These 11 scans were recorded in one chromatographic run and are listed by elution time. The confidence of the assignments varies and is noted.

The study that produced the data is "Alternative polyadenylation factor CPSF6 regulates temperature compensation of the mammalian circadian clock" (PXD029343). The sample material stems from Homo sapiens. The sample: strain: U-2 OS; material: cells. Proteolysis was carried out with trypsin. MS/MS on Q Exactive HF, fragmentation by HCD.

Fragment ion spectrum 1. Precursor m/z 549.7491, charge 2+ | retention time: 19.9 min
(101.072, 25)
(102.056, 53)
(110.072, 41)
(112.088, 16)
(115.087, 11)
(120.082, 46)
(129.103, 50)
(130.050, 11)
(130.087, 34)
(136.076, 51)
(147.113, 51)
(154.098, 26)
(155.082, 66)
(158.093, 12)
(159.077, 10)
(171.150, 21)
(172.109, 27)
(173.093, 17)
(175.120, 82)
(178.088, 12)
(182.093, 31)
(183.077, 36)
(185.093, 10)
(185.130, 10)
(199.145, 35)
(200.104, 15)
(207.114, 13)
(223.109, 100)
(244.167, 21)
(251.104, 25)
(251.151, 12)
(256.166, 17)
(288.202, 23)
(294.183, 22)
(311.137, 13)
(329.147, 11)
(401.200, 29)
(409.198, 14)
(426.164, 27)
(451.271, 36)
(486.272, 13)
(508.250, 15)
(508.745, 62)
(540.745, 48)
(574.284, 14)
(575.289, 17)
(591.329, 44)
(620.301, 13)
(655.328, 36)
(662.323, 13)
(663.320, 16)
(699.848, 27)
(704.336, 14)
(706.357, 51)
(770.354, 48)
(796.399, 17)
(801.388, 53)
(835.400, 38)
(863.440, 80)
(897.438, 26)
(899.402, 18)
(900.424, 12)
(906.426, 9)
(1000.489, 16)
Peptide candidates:
1. QAEN[Deamidated]GM[Oxidation]YIR	0.99
PTMs: deamidation on N4 and oxidation on M6
Theoretical neutral mass: 1097.4812 Da
Cleavages seen: 6 of 8
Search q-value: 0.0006
Source protein: Multifunctional protein CAD (CAD, P27708)
Species: Homo sapiens
Ion assignments: 175.12 [y1], 288.20 [y2], 451.27 [y3], 655.33 [y5], 770.35 [y6], 899.40 [y7], 200.10 [b2], 329.15 [b3], 158.09 [y1-NH3], 591.33 [y5-CH4SO], 706.36 [y6-CH4SO], 835.40 [y7-CH4SO], 182.09 [b2-H2O], 183.08 [b2-NH3], 311.14 [b3-H2O], 426.16 [b4-H2O], 101.07 [a1], 172.11 [a2], 540.75 [precursor-H2O^2], 102.06 [immonium E], 112.09 [immonium R-NH3], 136.08 [immonium Y]

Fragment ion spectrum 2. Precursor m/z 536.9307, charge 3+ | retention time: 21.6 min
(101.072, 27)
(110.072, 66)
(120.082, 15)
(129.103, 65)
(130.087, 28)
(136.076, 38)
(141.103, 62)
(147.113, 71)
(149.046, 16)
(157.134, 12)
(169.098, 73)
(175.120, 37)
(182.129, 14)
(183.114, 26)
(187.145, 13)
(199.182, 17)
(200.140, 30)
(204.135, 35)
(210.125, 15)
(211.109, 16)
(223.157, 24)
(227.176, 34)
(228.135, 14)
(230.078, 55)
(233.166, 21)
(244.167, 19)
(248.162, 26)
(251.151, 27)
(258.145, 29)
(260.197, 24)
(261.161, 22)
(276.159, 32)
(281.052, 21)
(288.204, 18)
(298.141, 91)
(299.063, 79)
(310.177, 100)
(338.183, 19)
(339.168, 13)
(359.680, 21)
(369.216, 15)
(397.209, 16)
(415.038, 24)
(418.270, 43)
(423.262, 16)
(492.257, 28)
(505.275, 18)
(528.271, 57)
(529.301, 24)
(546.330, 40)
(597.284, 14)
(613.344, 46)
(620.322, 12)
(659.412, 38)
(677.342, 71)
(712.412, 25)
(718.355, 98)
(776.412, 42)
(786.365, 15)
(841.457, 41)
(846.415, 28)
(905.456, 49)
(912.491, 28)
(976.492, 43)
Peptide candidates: none found

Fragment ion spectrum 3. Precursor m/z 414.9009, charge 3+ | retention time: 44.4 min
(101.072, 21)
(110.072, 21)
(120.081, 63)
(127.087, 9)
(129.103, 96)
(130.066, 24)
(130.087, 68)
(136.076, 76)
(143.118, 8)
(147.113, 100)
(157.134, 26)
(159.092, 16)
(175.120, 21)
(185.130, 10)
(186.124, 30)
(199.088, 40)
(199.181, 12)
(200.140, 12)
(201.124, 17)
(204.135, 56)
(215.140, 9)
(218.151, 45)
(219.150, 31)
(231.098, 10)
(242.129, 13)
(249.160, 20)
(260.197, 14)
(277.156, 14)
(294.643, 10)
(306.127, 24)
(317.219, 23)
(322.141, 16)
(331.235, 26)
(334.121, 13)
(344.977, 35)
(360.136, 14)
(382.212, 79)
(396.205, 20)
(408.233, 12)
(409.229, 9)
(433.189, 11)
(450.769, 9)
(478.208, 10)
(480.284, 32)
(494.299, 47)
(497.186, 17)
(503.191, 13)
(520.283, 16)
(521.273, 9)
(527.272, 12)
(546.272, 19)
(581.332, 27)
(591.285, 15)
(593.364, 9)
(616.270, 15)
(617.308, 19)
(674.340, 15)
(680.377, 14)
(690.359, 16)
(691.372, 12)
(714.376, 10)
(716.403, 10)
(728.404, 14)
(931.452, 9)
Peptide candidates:
1. NVEHGIIYIGK	0.99
PTMs: none
Theoretical neutral mass: 1241.6768 Da
Cleavages seen: 6 of 10
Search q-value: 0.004
Source protein: Calcium uptake protein 2, mitochondrial (MICU2, Q8IYU8)
Species: Homo sapiens
Ion assignments: 147.11 [y1], 204.14 [y2], 317.22 [y3], 480.28 [y4], 593.36 [y5], 450.77 [y8^2], 382.21 [b7^2], 520.28 [b9^2], 129.10 [y1-H2O], 130.09 [y1-NH3], 186.12 [a2], 409.23 [precursor-NH3^3], 110.07 [immonium H], 136.08 [immonium Y]

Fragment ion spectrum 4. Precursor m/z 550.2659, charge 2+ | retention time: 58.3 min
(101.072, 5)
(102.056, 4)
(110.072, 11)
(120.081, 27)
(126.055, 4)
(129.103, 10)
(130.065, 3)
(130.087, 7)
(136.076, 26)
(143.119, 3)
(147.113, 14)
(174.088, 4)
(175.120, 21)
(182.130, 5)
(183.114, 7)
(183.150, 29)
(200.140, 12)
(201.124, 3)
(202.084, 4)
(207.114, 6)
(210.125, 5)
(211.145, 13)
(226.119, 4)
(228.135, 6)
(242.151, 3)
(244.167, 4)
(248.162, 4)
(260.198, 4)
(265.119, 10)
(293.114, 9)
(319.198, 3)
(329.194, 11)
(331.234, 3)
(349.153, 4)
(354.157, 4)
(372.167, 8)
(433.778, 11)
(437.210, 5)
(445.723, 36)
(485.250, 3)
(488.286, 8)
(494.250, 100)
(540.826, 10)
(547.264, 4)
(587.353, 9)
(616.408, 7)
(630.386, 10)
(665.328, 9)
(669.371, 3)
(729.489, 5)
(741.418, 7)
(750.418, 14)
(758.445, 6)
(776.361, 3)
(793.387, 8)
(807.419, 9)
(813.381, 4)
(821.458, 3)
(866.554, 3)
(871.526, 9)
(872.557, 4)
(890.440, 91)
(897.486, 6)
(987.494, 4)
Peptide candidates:
1. YEFLW[Dioxidation]GPR	0.40
Ion assignments: 175.12 [y1], 329.19 [y3], 547.26 [y4], 807.42 [y6], 293.11 [b2], 265.12 [a2], 102.06 [immonium E], 120.08 [immonium F], 136.08 [immonium Y]

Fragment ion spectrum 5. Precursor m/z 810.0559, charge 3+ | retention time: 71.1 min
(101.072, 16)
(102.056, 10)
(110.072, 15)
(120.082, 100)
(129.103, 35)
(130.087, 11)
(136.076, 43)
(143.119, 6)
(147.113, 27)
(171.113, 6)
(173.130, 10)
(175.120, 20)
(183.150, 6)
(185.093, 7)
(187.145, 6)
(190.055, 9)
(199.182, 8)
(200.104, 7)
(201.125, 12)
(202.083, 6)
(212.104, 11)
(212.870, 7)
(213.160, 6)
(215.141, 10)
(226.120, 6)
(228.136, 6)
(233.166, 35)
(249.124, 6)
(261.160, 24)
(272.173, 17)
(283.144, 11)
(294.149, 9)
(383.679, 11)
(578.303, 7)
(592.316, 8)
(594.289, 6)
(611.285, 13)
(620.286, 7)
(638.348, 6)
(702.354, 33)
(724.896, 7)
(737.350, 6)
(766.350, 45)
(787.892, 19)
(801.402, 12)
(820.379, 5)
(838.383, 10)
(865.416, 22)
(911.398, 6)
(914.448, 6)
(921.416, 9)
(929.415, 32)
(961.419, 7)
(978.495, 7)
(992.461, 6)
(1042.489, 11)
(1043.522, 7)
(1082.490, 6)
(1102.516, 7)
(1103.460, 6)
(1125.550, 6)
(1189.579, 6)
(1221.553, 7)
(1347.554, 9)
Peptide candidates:
1. FISGSM[Oxidation]AGATAQTFIYPM[Dioxidation]EVMK	0.30
2. FISGSM[Oxidation]AGATAQTFIYPMEVM[Dioxidation]K	0.10
The fragments leave the site open.
Ion assignments for the leading candidate: 147.11 [y1], 766.35 [y6], 383.68 [y6^2], 929.42 [y7], 1042.49 [y8], 1189.58 [y9], 261.16 [b2], 838.38 [b9], 129.10 [y1-H2O], 130.09 [y1-NH3], 911.40 [y7-H2O], 820.38 [b9-H2O], 921.42 [b10-H2O], 992.46 [b11-H2O], 1221.55 [b13-H2O], 233.17 [a2], 173.13 [int IS-CO], 200.10 [int AQ], 201.13 [int IS], 249.12 [int TF], 101.07 [immonium Q], 102.06 [immonium E], 120.08 [immonium F], 136.08 [immonium Y]

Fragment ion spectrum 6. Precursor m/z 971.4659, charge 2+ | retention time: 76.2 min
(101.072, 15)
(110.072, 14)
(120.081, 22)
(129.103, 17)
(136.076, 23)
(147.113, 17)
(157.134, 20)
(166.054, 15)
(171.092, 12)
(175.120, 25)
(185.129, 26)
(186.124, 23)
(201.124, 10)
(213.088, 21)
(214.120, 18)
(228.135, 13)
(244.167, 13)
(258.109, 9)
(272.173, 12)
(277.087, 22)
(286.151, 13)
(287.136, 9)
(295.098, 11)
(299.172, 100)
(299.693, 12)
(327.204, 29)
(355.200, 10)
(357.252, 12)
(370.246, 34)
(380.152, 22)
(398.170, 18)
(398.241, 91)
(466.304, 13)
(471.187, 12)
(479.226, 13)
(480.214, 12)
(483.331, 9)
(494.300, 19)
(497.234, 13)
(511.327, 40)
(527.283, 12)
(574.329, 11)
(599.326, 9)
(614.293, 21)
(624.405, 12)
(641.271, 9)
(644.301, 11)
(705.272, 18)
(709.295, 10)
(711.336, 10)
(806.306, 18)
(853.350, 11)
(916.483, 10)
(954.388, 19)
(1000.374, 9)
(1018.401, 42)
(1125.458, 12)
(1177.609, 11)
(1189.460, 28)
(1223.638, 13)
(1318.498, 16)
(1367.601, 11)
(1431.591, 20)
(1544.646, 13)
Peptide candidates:
1. AINVLLEGNPDTHSWEM[Oxidation]	0.99
PTMs: oxidation on M17
Theoretical neutral mass: 1940.8938 Da
Cleavages seen: 11 of 16
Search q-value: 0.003
Source protein: Ubiquitin-associated protein 2-like (UBAP2L, Q14157)
Species: Homo sapiens
Termini: one end was not made by the enzyme
Ion assignments: 166.05 [y1], 295.10 [y2], 705.27 [y5], 806.31 [y6], 1018.40 [y8], 1189.46 [y10], 1318.50 [y11], 1431.59 [y12], 1544.65 [y13], 185.13 [b2], 299.17 [b3], 398.24 [b4], 511.33 [b5], 624.41 [b6], 277.09 [y2-H2O], 641.27 [y5-CH4SO], 1000.37 [y8-H2O], 1125.46 [y10-CH4SO], 494.30 [b5-NH3], 157.13 [a2], 370.25 [a4], 483.33 [a5], 186.12 [int NV-CO], 213.09 [int PD], 214.12 [int NV], 228.14 [int IN], 327.20 [int INV], 398.17 [int EGNP], 110.07 [immonium H]

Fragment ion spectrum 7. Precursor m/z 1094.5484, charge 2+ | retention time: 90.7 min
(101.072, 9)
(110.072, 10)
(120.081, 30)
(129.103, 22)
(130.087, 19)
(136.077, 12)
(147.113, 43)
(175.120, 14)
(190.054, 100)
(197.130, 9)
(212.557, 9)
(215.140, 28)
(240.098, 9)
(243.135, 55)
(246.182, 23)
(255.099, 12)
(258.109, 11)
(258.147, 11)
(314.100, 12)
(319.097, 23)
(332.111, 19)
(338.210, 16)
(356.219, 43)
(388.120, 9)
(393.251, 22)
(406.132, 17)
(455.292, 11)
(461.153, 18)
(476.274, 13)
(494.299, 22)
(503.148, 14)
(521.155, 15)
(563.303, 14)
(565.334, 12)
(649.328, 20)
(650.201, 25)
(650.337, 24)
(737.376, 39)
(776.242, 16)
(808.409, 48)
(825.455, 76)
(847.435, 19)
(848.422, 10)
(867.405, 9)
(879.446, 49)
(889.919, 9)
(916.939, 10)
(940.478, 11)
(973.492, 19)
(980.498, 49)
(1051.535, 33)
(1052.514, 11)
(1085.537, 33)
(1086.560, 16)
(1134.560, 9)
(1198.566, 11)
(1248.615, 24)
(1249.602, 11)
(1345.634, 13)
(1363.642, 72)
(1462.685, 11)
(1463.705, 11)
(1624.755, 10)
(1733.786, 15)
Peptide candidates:
1. EILVGDVGQTVDDPYATFVK, carrying a sodium ion in place of a proton (+21.982 Da) at an undetermined site	0.90
Source protein: Cofilin-1 (CFL1, P23528)
Species: Homo sapiens
Ion assignments: 147.11 [y1], 246.18 [y2], 393.25 [y3], 494.30 [y4], 565.33 [y5], 825.46 [y7], 940.48 [y8], 1462.69 [y13], 867.41 [y16^2], 916.94 [y17^2], 973.49 [y18^2], 243.14 [b2], 356.22 [b3], 455.29 [b4], 1248.62 [b12], 1363.64 [b13], 129.10 [y1-H2O], 130.09 [y1-NH3], 338.21 [b3-H2O], 1345.63 [b13-H2O], 215.14 [a2], 1085.54 [precursor-H2O^2], 101.07 [immonium Q], 120.08 [immonium F], 136.08 [immonium Y]

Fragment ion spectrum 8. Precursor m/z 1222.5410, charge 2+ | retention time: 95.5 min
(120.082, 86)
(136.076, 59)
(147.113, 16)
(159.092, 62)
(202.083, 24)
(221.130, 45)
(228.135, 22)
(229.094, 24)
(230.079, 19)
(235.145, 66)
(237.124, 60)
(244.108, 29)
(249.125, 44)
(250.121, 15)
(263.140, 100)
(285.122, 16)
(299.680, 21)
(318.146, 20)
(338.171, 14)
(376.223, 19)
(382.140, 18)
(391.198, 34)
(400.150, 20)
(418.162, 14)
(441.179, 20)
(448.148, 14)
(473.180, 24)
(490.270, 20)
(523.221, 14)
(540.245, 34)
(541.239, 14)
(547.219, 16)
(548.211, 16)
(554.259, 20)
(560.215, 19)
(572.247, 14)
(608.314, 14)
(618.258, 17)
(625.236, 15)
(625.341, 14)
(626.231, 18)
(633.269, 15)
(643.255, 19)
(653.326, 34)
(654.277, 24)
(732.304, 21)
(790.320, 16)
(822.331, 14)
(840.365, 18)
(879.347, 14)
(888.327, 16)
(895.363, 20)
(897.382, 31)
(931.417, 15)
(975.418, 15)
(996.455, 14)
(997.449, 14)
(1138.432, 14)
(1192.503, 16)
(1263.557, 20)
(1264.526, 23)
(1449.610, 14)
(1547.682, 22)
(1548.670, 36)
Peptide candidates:
1. VYINYYDM[Oxidation]NAANVGWN[Deamidated]NSTFA	0.50
2. VYINYYDM[Oxidation]NAANVGWNN[Deamidated]STFA	0.45
The fragments leave the site open.
Source protein: Macrophage migration inhibitory factor (MIF, P14174)
Species: Homo sapiens
Ion assignments for the leading candidate: 237.12 [y2], 338.17 [y3], 654.28 [y6], 840.37 [y7], 897.38 [y8], 996.46 [y9], 263.14 [b2], 376.22 [b3], 490.27 [b4], 653.33 [b5], 931.42 [b7], 1192.50 [b9], 1263.56 [b10], 1547.68 [b13], 822.33 [y7-H2O], 879.35 [y8-H2O], 235.15 [a2], 625.34 [a5], 202.08 [int NS], 221.13 [int TF-CO], 228.14 [int IN], 230.08 [int N[Deamidated]N], 244.11 [int GW], 249.13 [int TF], 391.20 [int YIN], 441.18 [int NYY], 448.15 [int DM[Oxidation]NA], 473.18 [int GWN[Deamidated]N], 120.08 [immonium F], 136.08 [immonium Y], 159.09 [immonium W]

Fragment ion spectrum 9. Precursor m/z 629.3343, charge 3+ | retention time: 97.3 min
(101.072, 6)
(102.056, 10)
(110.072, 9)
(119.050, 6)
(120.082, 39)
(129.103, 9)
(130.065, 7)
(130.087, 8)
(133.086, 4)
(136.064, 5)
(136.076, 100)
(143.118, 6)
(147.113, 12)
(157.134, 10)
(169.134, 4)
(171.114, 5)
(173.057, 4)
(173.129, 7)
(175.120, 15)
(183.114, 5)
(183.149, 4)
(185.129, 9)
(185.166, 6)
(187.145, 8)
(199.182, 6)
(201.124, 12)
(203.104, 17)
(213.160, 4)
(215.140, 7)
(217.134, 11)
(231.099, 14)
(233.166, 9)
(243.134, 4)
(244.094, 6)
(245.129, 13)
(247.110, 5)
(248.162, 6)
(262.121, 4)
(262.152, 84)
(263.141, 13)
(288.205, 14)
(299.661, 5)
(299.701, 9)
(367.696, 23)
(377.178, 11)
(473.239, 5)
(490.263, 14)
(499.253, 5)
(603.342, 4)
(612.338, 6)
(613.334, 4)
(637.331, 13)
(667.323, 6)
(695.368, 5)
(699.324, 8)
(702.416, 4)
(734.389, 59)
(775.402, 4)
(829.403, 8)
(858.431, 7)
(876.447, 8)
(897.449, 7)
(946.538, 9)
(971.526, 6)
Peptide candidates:
1. LAQEGIYTLYPFIN[Deamidated]SR	0.99
PTMs: deamidation on N14
Theoretical neutral mass: 1884.9622 Da
Cleavages seen: 12 of 15
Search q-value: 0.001
Source protein: RNA cytosine C(5)-methyltransferase NSUN2 (NSUN2, Q08J23)
Species: Homo sapiens
Ion assignments: 175.12 [y1], 262.15 [y2], 377.18 [y3], 490.26 [y4], 637.33 [y5], 734.39 [y6], 367.70 [y6^2], 897.45 [y7], 185.13 [b2], 499.25 [b5], 612.34 [b6], 775.40 [b7], 876.45 [b8], 473.24 [y4-NH3], 858.43 [b8-H2O], 971.53 [b9-H2O], 157.13 [a2], 143.12 [int GI-CO], 171.11 [int GI], 187.15 [int TL-CO], 215.14 [int TL], 217.13 [int PF-CO], 245.13 [int PF], 101.07 [immonium Q], 102.06 [immonium E], 120.08 [immonium F], 136.08 [immonium Y]

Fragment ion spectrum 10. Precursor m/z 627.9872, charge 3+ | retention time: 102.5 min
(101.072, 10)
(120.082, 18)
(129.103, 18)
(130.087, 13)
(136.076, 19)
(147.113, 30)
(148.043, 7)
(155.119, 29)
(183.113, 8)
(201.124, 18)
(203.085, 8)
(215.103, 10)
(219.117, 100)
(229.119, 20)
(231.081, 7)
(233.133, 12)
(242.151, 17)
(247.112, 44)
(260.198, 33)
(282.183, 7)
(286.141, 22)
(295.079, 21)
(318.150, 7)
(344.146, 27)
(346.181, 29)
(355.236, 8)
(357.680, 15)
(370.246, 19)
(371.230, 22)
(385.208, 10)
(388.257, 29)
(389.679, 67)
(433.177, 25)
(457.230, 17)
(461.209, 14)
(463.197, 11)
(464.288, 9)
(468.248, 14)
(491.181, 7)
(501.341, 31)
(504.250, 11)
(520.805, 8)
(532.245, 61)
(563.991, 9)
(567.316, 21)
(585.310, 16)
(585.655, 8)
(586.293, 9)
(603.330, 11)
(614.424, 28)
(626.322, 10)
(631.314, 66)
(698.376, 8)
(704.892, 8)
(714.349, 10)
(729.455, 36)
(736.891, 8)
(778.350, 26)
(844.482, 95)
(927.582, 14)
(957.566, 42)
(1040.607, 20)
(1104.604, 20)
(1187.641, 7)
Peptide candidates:
1. M[Oxidation]VVDAVMM[Dioxidation]LDDLLQLK	0.65
2. M[Oxidation]VVDAVM[Dioxidation]MLDDLLQLK	0.20
The fragments leave the site open.
Source protein: T-complex protein 1 subunit eta (CCT7, Q99832)
Species: Homo sapiens
Ion assignments for the leading candidate: 147.11 [y1], 260.20 [y2], 388.26 [y3], 501.34 [y4], 614.42 [y5], 729.46 [y6], 844.48 [y7], 957.57 [y8], 626.32 [y10^2], 247.11 [b2], 346.18 [b3], 461.21 [b4], 532.25 [b5], 631.31 [b6], 129.10 [y1-H2O], 130.09 [y1-NH3], 370.25 [y3-H2O], 371.23 [y3-NH3], 183.11 [b2-CH4SO], 282.18 [b3-CH4SO], 468.25 [b5-CH4SO], 567.32 [b6-CH4SO], 219.12 [a2], 504.25 [a5], 201.12 [int LD-CO], 215.10 [int VD], 229.12 [int LD], 242.15 [int LQ], 286.14 [int VDA], 295.08 [int MM[Dioxidation]], 344.15 [int LDD], 355.24 [int LLQ], 385.21 [int VVDA], 457.23 [int LDDL], 101.07 [immonium Q]

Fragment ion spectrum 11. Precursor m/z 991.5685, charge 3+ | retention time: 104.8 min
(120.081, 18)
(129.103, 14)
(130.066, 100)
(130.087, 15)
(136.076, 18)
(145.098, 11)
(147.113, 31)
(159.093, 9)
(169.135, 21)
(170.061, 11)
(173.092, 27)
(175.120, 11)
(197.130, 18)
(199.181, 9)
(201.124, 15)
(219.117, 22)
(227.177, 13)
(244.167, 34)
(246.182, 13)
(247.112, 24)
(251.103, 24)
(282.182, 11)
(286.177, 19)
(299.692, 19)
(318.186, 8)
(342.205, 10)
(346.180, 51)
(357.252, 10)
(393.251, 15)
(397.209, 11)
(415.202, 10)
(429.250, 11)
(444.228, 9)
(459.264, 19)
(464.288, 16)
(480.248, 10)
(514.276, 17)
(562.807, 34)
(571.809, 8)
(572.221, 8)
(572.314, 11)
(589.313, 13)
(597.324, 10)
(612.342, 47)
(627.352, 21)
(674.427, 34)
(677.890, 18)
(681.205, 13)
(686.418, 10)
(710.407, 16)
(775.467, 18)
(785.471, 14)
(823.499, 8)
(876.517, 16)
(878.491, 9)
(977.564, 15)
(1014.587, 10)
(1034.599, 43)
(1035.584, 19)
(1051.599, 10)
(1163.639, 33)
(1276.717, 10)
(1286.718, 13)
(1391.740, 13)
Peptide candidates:
1. M[Oxidation]VVLSVPAEVTVILLDIEGTTTPIAFVK as its M+1 isotope	0.99
PTMs: oxidation on M1
Theoretical neutral mass: 2970.6603 Da
Cleavages seen: 15 of 27
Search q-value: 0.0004
Source protein: Enolase-phosphatase E1 (ENOPH1, Q9UHY7)
Species: Homo sapiens
Ion assignments: 147.11 [y1], 246.18 [y2], 393.25 [y3], 197.13 [y3^2], 464.29 [y4], 674.43 [y6], 775.47 [y7], 876.52 [y8], 977.56 [y9], 1034.60 [y10], 1163.64 [y11], 1276.72 [y12], 1391.74 [y13], 247.11 [b2], 346.18 [b3], 459.26 [b4], 129.10 [y1-H2O], 130.09 [y1-NH3], 282.18 [b3-CH4SO], 627.35 [b6-H2O], 219.12 [a2], 318.19 [a3], 342.21 [int LLD], 397.21 [int VPAE], 429.25 [int PIAF], 597.32 [int PAEVTV], 120.08 [immonium F]